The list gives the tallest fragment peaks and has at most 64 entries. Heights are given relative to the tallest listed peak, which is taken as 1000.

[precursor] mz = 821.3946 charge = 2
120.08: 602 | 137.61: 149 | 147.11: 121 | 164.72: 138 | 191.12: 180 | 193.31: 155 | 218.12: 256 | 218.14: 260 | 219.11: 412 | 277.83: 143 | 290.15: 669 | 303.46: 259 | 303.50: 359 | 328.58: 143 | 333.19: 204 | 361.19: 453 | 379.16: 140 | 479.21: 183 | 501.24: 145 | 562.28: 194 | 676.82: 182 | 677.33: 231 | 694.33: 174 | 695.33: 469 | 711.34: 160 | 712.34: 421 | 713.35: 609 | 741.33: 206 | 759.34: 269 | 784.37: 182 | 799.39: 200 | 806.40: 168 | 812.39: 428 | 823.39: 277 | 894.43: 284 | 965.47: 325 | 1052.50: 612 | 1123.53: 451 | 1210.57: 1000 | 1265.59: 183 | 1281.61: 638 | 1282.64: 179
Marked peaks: 147.11 = y1; 823.39 = y9; 894.43 = y10; 965.47 = y11; 1052.50 = y12; 1123.53 = y13; 562.28 = y13++; 1210.57 = y14; 1281.61 = y15; 676.82 = y16++; 712.34 = y17++; 219.11 = b2; 290.15 = b3; 361.19 = b4; 677.33 = b8; 501.24 = b6-H2O; 191.12 = a2; 333.19 = a4; 812.39 = parent-H2O++; 120.08 = immonium F
Suggested sequence: FAAAASASAAPAAGGATEK and a sodium ion in place of a proton (+21.982 Da), position not fixed by the fragments (fairly confident, 90%)
Source protein: Large ribosomal subunit protein uL10 (RpLP0, P19889); Location: 275-293; Precursor neutral mass: 1640.775 Da

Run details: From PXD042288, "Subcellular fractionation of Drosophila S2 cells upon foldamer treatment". Sample species: Drosophila melanogaster. Cells were separated with a subcellular protein fractionation kit with an adapted MNase step, then digested by iST with SP3. Peptides were run on nanoLC C18 with a 50-min gradient and DDA on a Q Exactive HF or Orbitrap Exploris 480. The sample: material: cultured cells; medium: Schneider's Drosophila medium; time: 48 h. Digestion: trypsin. Instrument and fragmentation method: Q Exactive HF, HCD.